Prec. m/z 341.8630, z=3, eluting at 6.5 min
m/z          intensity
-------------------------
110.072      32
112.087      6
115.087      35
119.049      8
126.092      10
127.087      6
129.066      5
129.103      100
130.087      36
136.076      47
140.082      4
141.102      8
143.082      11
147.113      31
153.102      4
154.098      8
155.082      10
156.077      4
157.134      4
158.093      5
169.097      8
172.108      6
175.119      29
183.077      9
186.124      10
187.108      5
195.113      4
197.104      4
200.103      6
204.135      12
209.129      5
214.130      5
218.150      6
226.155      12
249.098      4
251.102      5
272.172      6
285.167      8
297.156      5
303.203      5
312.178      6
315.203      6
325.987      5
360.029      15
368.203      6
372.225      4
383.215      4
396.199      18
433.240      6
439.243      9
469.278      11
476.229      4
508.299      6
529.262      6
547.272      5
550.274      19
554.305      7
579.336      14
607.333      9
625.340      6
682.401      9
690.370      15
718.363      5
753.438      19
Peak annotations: 112.087 is imm(R-NH3), 115.087 is a2, 129.103 is y1-H2O, 130.087 is y1-NH3, 143.082 is b2, 147.113 is y1, 218.150 is y2, 285.167 is internal AGR, 315.203 is y3, 368.203 is internal GRPG, 372.225 is y4, 469.278 is y5, 682.401 is y7, 753.438 is y8
Interpretation: AAQAGRPGPAK
P(correct): 99%
Chemical formula: C43H74N16O13
Precursor mass error: +4.9 ppm
Intensity explained: 39%
Bond coverage: 8 of 10
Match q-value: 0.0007
Organism: Mus musculus
Observed mass: 1022.567 Da
Order not fixed by the main ion series: G5-R6

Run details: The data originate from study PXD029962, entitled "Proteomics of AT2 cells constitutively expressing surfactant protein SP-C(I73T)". The sample was sourced from Mus musculus. Experimental condition: strain: C57BL/6J; material: isolated lung alveolar type 2 cells; genotype: Sftpc I73T knock-in (I73T/CreERT). The digestion used trypsin. Instrument = Q Exactive HF; fragmentation = HCD.